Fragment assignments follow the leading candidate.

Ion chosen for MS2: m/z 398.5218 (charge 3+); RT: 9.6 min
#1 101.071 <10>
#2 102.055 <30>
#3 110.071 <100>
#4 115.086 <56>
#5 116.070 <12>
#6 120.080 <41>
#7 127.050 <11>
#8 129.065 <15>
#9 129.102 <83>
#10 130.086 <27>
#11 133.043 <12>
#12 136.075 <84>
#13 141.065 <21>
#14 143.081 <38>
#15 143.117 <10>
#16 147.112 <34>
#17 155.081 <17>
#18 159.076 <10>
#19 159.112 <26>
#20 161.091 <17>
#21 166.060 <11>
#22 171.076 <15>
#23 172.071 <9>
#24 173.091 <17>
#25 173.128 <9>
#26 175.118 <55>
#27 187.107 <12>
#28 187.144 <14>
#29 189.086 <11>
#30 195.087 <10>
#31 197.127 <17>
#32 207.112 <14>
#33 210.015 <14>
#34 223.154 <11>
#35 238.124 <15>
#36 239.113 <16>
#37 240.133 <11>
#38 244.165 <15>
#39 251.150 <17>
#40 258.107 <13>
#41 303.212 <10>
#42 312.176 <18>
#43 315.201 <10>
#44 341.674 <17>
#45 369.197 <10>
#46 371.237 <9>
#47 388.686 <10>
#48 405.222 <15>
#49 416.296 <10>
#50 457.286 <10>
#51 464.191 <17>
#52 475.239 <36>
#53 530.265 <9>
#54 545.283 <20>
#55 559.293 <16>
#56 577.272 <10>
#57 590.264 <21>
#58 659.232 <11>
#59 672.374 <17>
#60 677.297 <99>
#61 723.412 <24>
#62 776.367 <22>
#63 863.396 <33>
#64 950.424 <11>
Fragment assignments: 175.118 y1+ +R; 312.176 y2+ +H; 475.239 y3+ +Y; 238.124 y3++; 590.264 y4+ +D; 677.297 y5+ +S; 776.367 y6+ +V; 388.686 y6++; 863.396 y7+ +S; 950.424 y8+ +S; 143.081 b2+ +AA; 115.086 a2+; 155.081 int(AT-H2O); 159.112 int(SV-CO); 161.091 int(TS-CO); 171.076 int(TS-H2O); 173.091 int(AT); 187.107 int(SV); 189.086 int(TS); 110.071 immonium H; 136.075 immonium Y
Possible peptides:
* AATSSVSDYHR | 99%
Calculated monoisotopic mass: 1192.5473 Da | Precursor mass error: -3.1 ppm | Matched intensity: 50% | Bonds covered: 9 of 10 | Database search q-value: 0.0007 | Neutral mass: 1192.544 Da | Order taken from the database: none

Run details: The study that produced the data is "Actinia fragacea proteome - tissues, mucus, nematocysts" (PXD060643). Species of origin: Actinia fragacea. Protein digestion was performed with trypsin. The measurements used Q Exactive HF as the mass spectrometer and HCD for fragmentation.